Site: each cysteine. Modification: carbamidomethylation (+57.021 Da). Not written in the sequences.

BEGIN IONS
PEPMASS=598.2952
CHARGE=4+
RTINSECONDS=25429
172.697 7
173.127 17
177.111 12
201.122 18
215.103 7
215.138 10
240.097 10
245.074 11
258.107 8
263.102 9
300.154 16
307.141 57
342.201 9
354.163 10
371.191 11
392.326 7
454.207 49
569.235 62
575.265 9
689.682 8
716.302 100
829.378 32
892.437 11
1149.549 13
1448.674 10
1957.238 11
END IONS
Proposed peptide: YKGVDESIQELADILFDFCK (prob. 0.90)
Mods: only the fixed ones
Molecular formula: C108H164N24O35S
Precursor mass error: +0.2 ppm
Backbone bonds with an ion: 8 of 19
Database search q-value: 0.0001
Peak annotations: 173.127 (int SI-CO), 201.122 (int SI), 240.097 (int QE-H2O), 245.074 (int DE), 258.107 (int QE), 263.102 (int FD), 300.154 (int LAD), 307.141 (y(2)+), 342.201 (int DIL), 371.191 (int IQE), 454.207 (y(3)+), 569.235 (y(4)+), 575.265 (b(10)++), 716.302 (y(5)+), 829.378 (y(6)+), 892.437 (b(8)+), 1149.549 (b(10)+), 1448.674 (b(13)+)

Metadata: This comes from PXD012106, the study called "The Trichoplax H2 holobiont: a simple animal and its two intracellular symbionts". Sample: Trichoplax sp. H2. The enzyme used for digestion was trypsin. MS/MS on Q Exactive, fragmentation by HCD.